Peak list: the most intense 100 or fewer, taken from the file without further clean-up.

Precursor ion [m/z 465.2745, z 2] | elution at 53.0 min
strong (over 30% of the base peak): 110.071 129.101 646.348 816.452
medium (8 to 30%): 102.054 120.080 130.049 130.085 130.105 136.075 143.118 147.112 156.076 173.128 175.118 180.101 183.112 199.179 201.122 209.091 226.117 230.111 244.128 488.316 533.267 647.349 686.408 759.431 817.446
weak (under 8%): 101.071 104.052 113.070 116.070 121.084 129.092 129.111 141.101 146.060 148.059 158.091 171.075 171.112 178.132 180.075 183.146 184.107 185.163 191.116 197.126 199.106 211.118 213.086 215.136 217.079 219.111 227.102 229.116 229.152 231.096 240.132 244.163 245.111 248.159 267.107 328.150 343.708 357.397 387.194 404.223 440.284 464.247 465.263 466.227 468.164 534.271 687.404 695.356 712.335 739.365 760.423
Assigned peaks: 175.12 -> y1, 404.22 -> y3, 533.27 -> y4, 646.35 -> y5, 759.43 -> y6, 816.45 -> y7, 171.11 -> b2, 158.09 -> y1-17, 387.19 -> y3-17, 143.12 -> a2, 101.07 -> Imm-Q, 102.05 -> Imm-E, 534.27 -> y4 M+1, 647.35 -> y5 M+1
Best candidate: LGILEQTR (confidence 99%)
Mods: none | Chemical formula: C40H72N12O13 | Theoretical neutral mass: 928.5342 Da | Species: Blautia producta | Observed mass: 928.534 Da | Specificity: one end was not made by the enzyme | Residues whose order the peaks leave open: Q6-T7

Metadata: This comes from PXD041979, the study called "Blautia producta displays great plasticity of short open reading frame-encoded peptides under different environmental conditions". Derived from Blautia producta ATCC 27340 = DSM 2950. Recorded for this sample: strain: DSM 2950; genome: CP039126; material: cells; time: exponential phase; medium: YCFA; extract: low-molecular-weight fraction, basic depletion (ACN/TEAB). The peptides come from proteins digested with trypsin. The fragments were produced by HCD.